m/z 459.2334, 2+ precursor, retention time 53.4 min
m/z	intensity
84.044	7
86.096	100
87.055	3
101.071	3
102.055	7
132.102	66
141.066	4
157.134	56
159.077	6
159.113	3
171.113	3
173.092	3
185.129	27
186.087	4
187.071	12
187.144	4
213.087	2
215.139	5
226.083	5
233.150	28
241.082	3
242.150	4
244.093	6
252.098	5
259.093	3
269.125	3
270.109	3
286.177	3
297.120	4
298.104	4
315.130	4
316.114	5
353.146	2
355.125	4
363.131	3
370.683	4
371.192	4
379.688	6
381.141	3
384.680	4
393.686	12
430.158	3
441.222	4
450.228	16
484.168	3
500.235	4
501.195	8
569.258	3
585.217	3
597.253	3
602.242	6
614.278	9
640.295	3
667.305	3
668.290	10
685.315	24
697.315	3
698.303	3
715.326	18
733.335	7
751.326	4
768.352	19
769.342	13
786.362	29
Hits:
1) ALGEENATL, probability 0.99
Mods: none
Chemical formula: C38H64N10O16
Calculated mass: 916.4502 Da
From protein: Nuclear factor interleukin-3-regulated protein (NFIL3, Q16649)
Species: Homo sapiens
Residues the ladder does not order: A1-L2
Marked peaks:
| m/z | ion |
|---|---|
| 84.044 | Imm-E-H2O |
| 86.096 | Imm-L/I |
| 87.055 | Imm-N |
| 102.055 | Imm-E |
| 132.102 | y1 |
| 157.134 | a2 |
| 159.077 | internal-GE-CO |
| 171.113 | internal-LG |
| 173.092 | internal-AT |
| 185.129 | b2 |
| 186.087 | internal-NA |
| 187.071 | internal-GE |
| 215.139 | y2-H2O |
| 226.083 | internal-EN-H2O |
| 233.150 | y2 |
| 241.082 | internal-EE-H2O |
| 242.150 | b3 |
| 244.093 | internal-EN |
| 259.093 | internal-EE |
| 286.177 | y3-H2O |
| 297.120 | internal-ENA-H2O |
| 298.104 | internal-GEE-H2O |
| 315.130 | internal-ENA |
| 316.114 | internal-GEE |
| 371.192 | b4 |
| 430.158 | internal-GEEN |
| 450.228 | precursor-H2O++ |
| 500.235 | b5 |
| 597.253 | b6-NH3 |
| 614.278 | b6 |
| 667.305 | b7-H2O |
| 668.290 | b7-NH3 |
| 685.315 | b7 |
| 715.326 | y7-H2O |
| 733.335 | y7 |
| 768.352 | b8-H2O |
| 769.342 | b8-NH3 |
| 786.362 | b8 |

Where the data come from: Organism of origin: Homo sapiens. Recorded for this sample: run type: fraction series; strain: SK-N-MC expressing HLA-A*02:01; material: cells; health: Ewing sarcoma; treatment: interferon gamma; dose: 100 IU/mL; time: 24 h; extract: HLA class I peptides (bb7.2 immunoprecipitation); fraction: 4. Prep note: protease digestion skipped. Setup: Orbitrap Fusion, HCD.